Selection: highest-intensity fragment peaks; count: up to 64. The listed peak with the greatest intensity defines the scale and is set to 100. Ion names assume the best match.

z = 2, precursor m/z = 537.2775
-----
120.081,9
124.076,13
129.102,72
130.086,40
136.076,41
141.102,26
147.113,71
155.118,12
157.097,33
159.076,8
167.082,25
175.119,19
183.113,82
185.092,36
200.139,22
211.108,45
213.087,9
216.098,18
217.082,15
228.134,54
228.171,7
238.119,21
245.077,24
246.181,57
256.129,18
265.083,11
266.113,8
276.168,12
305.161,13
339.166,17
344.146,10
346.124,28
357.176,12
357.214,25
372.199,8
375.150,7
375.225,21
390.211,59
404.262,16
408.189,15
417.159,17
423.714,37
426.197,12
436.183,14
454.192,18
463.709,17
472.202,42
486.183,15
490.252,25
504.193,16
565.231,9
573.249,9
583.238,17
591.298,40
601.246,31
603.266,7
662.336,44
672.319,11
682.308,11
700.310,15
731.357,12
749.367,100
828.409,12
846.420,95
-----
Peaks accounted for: y1 +K at 147.113 | y2 +V at 246.181 | y3 +E at 375.225 | y4 +D at 490.252 | y5 +T at 591.298 | y6 +A at 662.336 | y7 +S at 749.367 | y8 +P at 846.420 | y8²⁺ at 423.714 | b2 +IN at 228.134 | y1-H2O at 129.102 | y1-NH3 at 130.086 | y2-H2O at 228.171 | y3-H2O at 357.214 | y7-H2O at 731.357 | y8-H2O at 828.409 | b2-NH3 at 211.108 | b7-NH3 at 682.308 | a2 at 200.139 | int. PS-CO at 157.097 | int. SA at 159.076 | int. PS-H2O at 167.082 | int. PS at 185.092 | int. TD at 217.082 | int. PSA-H2O at 238.119 | int. DE at 245.077 | int. PSA at 256.129 | int. DEV at 344.146 | int. TDE at 346.124 | int. PSAT at 357.176 | int. SATD at 375.150 | int. ATDE at 417.159 | int. PSATD at 472.202 | int. PSATDE at 601.246
Candidate sequences:
1. INPSATDEVK (prob. 0.99)
Formula: C45H76N12O18; Precursor error: +0.4 ppm; Explained intensity: 67%; Bonds covered: 8 of 9; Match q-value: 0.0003; From protein: Uncharacterized protein (TDE_2751, Q73J25); Species: Treponema denticola; Residues the ladder does not order: I1-N2

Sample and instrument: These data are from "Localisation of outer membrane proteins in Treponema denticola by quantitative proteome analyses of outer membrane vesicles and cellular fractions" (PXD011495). The biological source of the sample is Treponema denticola ATCC 35405. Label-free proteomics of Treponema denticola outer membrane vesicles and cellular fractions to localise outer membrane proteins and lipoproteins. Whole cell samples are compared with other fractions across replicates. Digestion protease: trypsin. Recorded on Q Exactive.